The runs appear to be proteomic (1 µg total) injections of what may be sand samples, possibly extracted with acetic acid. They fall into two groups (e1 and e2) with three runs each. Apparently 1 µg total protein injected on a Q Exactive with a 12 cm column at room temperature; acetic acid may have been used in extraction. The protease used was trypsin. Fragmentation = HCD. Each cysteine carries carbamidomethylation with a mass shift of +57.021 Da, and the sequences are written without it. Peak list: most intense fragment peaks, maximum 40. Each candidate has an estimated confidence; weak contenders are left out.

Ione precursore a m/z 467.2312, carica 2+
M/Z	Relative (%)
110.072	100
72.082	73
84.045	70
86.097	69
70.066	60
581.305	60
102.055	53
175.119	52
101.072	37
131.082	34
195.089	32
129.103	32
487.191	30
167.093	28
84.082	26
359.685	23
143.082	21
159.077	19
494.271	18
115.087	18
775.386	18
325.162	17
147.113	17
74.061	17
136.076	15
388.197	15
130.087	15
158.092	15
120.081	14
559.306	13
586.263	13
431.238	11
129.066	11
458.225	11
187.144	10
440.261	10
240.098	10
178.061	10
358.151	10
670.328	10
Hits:
1. SAGHSFATR - 0.99
Modified residues: none | Molecular formula: C39H60N14O13 | Intensity explained: 35% | Bonds covered: 5 of 8 | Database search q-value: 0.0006 | Neutral mass: 932.448 Da | Cleavage: one end was not made by the enzyme | Order taken from the database: S1-A2, F6-T8
Peaks accounted for: imm T at 74.061; imm H at 110.072; imm F at 120.081; a2 at 131.082; y1-NH3 at 158.092; b2 at 159.077; y1 at 175.119; y6++ at 359.685; y7++ at 388.197; precursor-H2O++ at 458.225; y4 at 494.271; y5 at 581.305; y7 at 775.386